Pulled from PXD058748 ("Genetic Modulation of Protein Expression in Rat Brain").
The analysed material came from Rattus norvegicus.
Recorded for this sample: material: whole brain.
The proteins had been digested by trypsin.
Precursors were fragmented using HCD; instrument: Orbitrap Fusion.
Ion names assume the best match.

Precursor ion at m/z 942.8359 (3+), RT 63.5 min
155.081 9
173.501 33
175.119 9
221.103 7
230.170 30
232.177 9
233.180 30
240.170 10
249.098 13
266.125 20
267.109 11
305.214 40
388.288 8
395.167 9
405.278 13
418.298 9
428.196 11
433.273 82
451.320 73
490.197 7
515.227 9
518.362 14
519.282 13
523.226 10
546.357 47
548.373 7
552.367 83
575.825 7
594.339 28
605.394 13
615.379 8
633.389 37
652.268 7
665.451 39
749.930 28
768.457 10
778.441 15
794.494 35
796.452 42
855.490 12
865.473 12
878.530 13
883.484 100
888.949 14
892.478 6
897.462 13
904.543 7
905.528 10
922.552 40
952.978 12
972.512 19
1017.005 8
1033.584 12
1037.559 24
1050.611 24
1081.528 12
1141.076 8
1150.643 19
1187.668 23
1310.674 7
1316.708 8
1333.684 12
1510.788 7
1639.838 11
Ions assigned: y1 +K(tmtpro) at 451.320 | y2 +T at 552.367 | y3 +I at 665.451 | y4 +E at 794.494 | y5 +Q at 922.552 | y6 +Q at 1050.611 | y7 +H at 1187.668 | y7++ at 594.339 | y8 +E at 1316.708 | y14++ at 972.512 | y17++ +SYS at 1141.076 | b1 +(tmtpro)-Q at 433.273 | b2 +I at 546.357 | b3 +S at 633.389 | b4 +Y at 796.452 | b5 +S at 883.484 | b7 +PG at 1037.559 | b8 +I at 1150.643 | b9 +C(cam) at 1310.674 | b11 +SI at 1510.788 | b12 +E at 1639.838 | b13++ +H at 888.949 | b14++ +Q at 952.978 | b15++ +Q at 1017.005 | b16++ +E at 1081.528 | y5-H2O at 904.543 | y5-NH3 at 905.528 | y6-NH3 at 1033.584 | b3-H2O at 615.379 | b4-H2O at 778.441 | b5-H2O at 865.473 | a1 at 405.278 | a2 at 518.362 | a3 at 605.394 | a4 at 768.457 | a5 at 855.490 | int(PG) at 155.081 | int(EH-H2O) at 249.098 | int(HQ) at 266.125 | int(EH) at 267.109 | int(EHQ) at 395.167 | int(PGIC(cam)) at 428.196 | int(C(cam)SIE) at 490.197 | int(PGIC(cam)S) at 515.227 | int(EHQQ) at 523.226 | intact tag at 305.214
Sequences that fit: {"(tmtpro)-QISYSPGIC(cam)SIEHQQEITK(tmtpro)": "99%"}
Modifications: a TMTpro tag on the N-terminus, carbamidomethylation on C9 and a TMTpro tag on K19; Monoisotopic mass: 2825.4879 Da; Error: -0.7 ppm; Intensity explained: 81%; Bond coverage: 16 of 18; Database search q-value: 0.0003; Protein: Serine/threonine-protein kinase MRCK alpha (Cdc42bpa, O54874); Observed mass: 2825.486 Da; Order not fixed by the main ion series: P6-G7, S10-I11